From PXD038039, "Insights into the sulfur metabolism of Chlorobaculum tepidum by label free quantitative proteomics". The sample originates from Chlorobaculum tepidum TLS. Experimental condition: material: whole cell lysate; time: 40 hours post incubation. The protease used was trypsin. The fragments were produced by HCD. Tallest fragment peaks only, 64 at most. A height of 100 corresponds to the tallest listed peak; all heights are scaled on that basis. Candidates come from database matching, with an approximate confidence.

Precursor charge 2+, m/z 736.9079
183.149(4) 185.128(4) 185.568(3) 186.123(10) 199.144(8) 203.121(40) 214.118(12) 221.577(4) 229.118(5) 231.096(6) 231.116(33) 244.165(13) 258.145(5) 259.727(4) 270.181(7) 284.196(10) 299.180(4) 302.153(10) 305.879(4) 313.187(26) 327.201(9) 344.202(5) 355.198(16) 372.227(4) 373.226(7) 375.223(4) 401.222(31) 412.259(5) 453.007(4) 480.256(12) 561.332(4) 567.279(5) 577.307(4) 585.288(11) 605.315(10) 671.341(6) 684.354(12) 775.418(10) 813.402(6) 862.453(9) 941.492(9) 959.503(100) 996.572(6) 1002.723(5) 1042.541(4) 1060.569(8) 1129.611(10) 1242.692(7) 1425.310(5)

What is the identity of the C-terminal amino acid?
K, lysine.

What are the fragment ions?
y9 (959.503) | a2 (203.121) | b2 (231.116) | b4 (401.222) | GIPS internal (355.198) | y9 2+ (480.256) | PSGITE internal (585.288) | y11 (1129.611) | y7 (775.418) | y5 (605.315) | IGI internal (284.196) | y8 (862.453) | y9-H2O (941.492) | VIG internal (270.181) | y12 (1242.692) | a4 (373.226) | TE internal (231.096) | y2-H2O (258.145) | b3 (344.202) | EV internal (229.118) | y3 (375.223)

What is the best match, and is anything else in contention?
MVIGIPSGITEVEK
Probability correct: 0.99

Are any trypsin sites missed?
No.

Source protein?
Cell shape-determining protein MreB (mreB-1, Q8KEY5), residues 103 to 116.

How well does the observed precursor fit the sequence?
A theoretical m/z of 736.9051 puts the error at +3.8 ppm.